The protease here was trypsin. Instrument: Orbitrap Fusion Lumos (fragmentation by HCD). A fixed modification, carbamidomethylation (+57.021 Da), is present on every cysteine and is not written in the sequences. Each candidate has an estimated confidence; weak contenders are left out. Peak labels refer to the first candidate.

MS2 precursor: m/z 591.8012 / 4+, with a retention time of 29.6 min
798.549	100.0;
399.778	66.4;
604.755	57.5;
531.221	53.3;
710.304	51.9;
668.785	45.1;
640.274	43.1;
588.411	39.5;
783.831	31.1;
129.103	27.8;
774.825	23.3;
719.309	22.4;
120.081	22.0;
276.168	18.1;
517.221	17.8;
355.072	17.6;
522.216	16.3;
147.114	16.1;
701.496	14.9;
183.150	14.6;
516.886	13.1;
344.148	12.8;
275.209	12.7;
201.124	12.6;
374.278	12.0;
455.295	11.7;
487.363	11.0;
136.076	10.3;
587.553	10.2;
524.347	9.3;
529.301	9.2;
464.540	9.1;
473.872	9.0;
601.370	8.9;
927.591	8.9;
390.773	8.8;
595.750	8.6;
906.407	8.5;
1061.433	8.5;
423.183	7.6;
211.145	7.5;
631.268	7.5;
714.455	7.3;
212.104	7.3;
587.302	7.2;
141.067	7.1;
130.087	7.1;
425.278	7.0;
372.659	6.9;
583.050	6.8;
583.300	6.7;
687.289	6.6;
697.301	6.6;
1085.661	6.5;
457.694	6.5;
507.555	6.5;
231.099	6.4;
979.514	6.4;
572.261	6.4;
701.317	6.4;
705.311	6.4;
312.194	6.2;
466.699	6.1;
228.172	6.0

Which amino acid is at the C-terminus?
Lysine (K).

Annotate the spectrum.
immonium F (120.081) | y(1)-H2O (129.103) | y(1)-NH3 (130.087) | immonium Y (136.076) | y(1) (147.114) | internal-PL-CO (183.150) | internal-PL (211.145) | internal-VK (228.172) | internal-TE (231.099) | y(2) (275.209) | internal-PLT (312.194) | b(5) 2+ (344.148) | b(6) 2+ (372.659) | y(3) (374.278) | y(7)-H2O 2+ (390.773) | y(7) 2+ (399.778) | b(7) 2+ (423.183) | internal-PLTI (425.278) | y(8)-H2O 2+ (455.295) | b(8)-H2O 2+ (457.694) | b(8) 2+ (466.699) | y(4) (487.363) | b(9)-H2O 2+ (522.216) | internal-PLTIV (524.347) | b(9) 2+ (531.221) | b(4) (572.261) | precursor-H2O 4+ (587.302) | precursor-NH3 4+ (587.553) | y(5) (588.411) | b(10)-H2O 2+ (595.750) | b(10) 2+ (604.755) | b(11)-H2O 2+ (631.268) | b(11) 2+ (640.274) | b(12) 2+ (668.785) | b(5) (687.289) | y(6) (701.496) | b(13)-H2O 2+ (710.304) | b(13) 2+ (719.309) | b(14)-H2O 2+ (774.825) | b(14) 2+ (783.831) | y(7) (798.549) | y(8) (927.591) | b(9) (1061.433) | y(10) (1085.661)

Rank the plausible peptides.
YRDHDGTSEFAGTEPLTIVKK (confidence 99%)

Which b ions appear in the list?
b4, b5, b6, b7, b8, b9, b10, b11, b12, b13 and b14.

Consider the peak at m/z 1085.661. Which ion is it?
The peak at m/z 1085.661 comes from y(10), that is, the last 10 residues (GTEPLTIVKK), charge 1+.

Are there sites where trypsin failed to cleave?
2; cleavage was missed after R2 and K20.